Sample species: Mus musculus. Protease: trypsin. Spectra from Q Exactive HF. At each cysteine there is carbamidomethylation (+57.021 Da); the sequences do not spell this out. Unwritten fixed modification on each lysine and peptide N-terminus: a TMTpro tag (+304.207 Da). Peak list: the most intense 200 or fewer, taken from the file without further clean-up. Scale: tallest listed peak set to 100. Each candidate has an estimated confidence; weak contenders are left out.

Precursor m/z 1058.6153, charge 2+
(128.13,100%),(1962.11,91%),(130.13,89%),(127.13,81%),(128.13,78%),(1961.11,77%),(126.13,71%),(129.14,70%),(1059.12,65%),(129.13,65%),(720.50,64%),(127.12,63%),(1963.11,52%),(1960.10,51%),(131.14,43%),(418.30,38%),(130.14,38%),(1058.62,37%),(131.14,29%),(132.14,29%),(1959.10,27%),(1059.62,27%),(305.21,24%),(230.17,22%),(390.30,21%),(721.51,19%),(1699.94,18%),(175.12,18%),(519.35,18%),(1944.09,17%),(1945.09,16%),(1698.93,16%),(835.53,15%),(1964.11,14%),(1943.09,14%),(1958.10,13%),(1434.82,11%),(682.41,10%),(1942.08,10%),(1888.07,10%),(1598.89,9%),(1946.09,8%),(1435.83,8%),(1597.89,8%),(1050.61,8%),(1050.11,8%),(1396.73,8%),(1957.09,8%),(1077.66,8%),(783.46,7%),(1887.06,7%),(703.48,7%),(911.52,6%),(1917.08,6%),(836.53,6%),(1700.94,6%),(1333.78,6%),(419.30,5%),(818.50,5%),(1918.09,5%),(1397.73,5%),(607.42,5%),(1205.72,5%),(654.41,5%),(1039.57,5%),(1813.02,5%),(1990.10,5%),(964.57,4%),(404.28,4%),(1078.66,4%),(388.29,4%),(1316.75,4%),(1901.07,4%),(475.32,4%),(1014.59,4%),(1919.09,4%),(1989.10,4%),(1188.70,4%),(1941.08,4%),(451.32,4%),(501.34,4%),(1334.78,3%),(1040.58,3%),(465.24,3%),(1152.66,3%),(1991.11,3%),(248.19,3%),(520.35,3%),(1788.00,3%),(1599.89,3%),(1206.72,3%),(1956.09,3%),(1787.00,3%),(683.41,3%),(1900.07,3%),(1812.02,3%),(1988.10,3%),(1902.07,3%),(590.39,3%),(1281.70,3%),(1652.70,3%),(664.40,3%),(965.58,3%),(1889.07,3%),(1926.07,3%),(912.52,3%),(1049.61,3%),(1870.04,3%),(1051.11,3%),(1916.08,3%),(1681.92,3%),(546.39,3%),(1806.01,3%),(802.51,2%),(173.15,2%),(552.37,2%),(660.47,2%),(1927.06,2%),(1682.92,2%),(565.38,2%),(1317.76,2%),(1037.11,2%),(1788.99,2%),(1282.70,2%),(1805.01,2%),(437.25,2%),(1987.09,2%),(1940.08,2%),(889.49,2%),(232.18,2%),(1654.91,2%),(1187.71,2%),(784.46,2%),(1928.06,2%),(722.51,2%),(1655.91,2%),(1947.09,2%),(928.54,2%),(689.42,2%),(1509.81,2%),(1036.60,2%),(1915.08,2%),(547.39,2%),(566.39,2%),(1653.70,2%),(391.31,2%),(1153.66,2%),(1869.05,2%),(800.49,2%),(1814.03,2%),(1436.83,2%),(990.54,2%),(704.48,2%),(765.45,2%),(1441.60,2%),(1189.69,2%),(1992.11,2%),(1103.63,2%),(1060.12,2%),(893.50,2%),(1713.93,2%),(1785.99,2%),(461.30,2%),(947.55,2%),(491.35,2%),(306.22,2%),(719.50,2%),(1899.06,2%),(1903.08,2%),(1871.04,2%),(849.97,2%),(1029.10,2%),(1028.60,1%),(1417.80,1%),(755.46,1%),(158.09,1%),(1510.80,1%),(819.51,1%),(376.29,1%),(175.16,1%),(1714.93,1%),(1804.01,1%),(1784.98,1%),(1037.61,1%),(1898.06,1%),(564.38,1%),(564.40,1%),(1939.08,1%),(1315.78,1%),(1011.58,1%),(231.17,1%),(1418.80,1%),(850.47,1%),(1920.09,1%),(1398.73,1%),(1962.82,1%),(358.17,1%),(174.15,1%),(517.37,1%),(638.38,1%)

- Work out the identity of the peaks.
  175.12 -> y1+, 607.42 -> y2+, 720.50 -> y3+, 835.53 -> y4+, 964.57 -> y5+, 1077.66 -> y6+, 1205.72 -> y7+, 1333.78 -> y8+, 1434.82 -> y9+, 1597.89 -> y10+, 1698.93 -> y11+, 849.97 -> y11++, 418.30 -> b1+, 519.35 -> b2+, 682.41 -> b3+, 783.46 -> b4+, 911.52 -> b5+, 1039.57 -> b6+, 1152.66 -> b7+, 1281.70 -> b8+, 1396.73 -> b9+, 1509.81 -> b10+, 158.09 -> y1-NH3+, 590.39 -> y2-NH3+, 703.48 -> y3-NH3+, 818.50 -> y4-NH3+, 947.55 -> y5-NH3+, 1187.71 -> y7-H2O+, 1188.70 -> y7-NH3+, 1316.75 -> y8-NH3+, 1417.80 -> y9-NH3+, 1681.92 -> y11-NH3+, 501.34 -> b2-H2O+, 664.40 -> b3-H2O+, 765.45 -> b4-H2O+, 893.50 -> b5-H2O+, 390.30 -> a1+, 491.35 -> a2+, 654.41 -> a3+, 755.46 -> a4+, 1011.58 -> a6+, 1049.61 -> p-H2O++, 1050.11 -> p-NH3++, 1058.62 -> p++, 358.17 -> internal-TQQ, 546.39 -> internal-LK, 305.21 -> tag ion, 126.13 -> tag reporter, 127.12 -> tag reporter, 127.13 -> tag reporter, 128.13 -> tag reporter, 128.13 -> tag reporter, 129.13 -> tag reporter, 129.14 -> tag reporter, 130.13 -> tag reporter, 130.14 -> tag reporter, 131.14 -> tag reporter, 131.14 -> tag reporter, 132.14 -> tag reporter, 306.22 -> tag ion 13C, 391.31 -> a1+ 13C, 419.30 -> b1+ 13C, 520.35 -> b2+ 13C, 683.41 -> b3+ 13C, 704.48 -> y3-NH3+ 13C, 721.51 -> y3+ 13C, 722.51 -> y3+ 13C2, 784.46 -> b4+ 13C, 819.51 -> y4-NH3+ 13C, 836.53 -> y4+ 13C, 850.47 -> y11++ 13C, 912.52 -> b5+ 13C, 965.58 -> y5+ 13C, 1040.58 -> b6+ 13C, 1050.61 -> p-NH3++ 13C, 1051.11 -> p-NH3++ 13C2, 1059.12 -> p++ 13C, 1059.62 -> p++ 13C2, 1060.12 -> p++ 13C3, 1078.66 -> y6+ 13C, 1153.66 -> b7+ 13C, 1189.69 -> y7-NH3+ 13C, 1206.72 -> y7+ 13C, 1282.70 -> b8+ 13C, 1317.76 -> y8-NH3+ 13C, 1334.78 -> y8+ 13C, 1397.73 -> b9+ 13C, 1398.73 -> b9+ 13C2, 1418.80 -> y9-NH3+ 13C, 1435.83 -> y9+ 13C, 1436.83 -> y9+ 13C2, 1510.80 -> b10+ 13C, 1598.89 -> y10+ 13C, 1599.89 -> y10+ 13C2, 1682.92 -> y11-NH3+ 13C, 1699.94 -> y11+ 13C, 1700.94 -> y11+ 13C2

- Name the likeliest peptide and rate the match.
  * LTYTQQLEDLKR (very high)

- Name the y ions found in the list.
  y1, y2, y3, y4, y5, y6, y7, y8, y9, y10 and y11.